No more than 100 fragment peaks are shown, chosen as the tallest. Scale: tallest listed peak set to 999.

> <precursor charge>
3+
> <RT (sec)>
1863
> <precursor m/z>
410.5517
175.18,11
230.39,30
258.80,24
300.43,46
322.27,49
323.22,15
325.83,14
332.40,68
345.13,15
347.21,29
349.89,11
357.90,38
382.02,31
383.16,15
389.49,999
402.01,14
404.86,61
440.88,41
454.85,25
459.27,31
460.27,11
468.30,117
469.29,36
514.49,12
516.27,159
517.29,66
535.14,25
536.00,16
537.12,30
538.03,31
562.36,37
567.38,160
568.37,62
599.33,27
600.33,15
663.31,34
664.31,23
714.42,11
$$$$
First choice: [+304.2071]-YVM[+15.9949]GHFR [secure, 99%]
Modified residues: a TMTpro tag on the N-terminus and oxidation on M3
Formula: C50[13C]7H85N13[15N]2O13S
Precursor error: -1.2 ppm
Explained intensity: 35%
Cleavages seen: 5 of 6
Organism: Rattus norvegicus
Observed mass: 1228.633 Da
Order taken from the database: F6-R7
Fragment assignments: 322.27 -> y2 | 459.27 -> y3 | 516.27 -> y4 | 258.80 -> y4(2+) | 663.31 -> y5 | 332.40 -> y5(2+) | 468.30 -> b1 | 567.38 -> b2 | 714.42 -> b3 | 454.85 -> b5(2+) | 460.27 -> y3 13C | 469.29 -> b1 13C | 517.29 -> y4 13C | 568.37 -> b2 13C

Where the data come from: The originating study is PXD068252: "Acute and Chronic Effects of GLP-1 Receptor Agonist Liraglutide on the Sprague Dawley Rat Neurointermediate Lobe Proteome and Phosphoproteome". The sample material stems from Rattus norvegicus. Sample conditions: material: neurointermediate lobe of pituitary; strain: Sprague Dawley; fraction: 10. The enzyme used for digestion was trypsin. The mass spectrometer used was Orbitrap Fusion Lumos, with CID as the fragmentation method. MS2 resolution: low (0.5 m/z tolerance).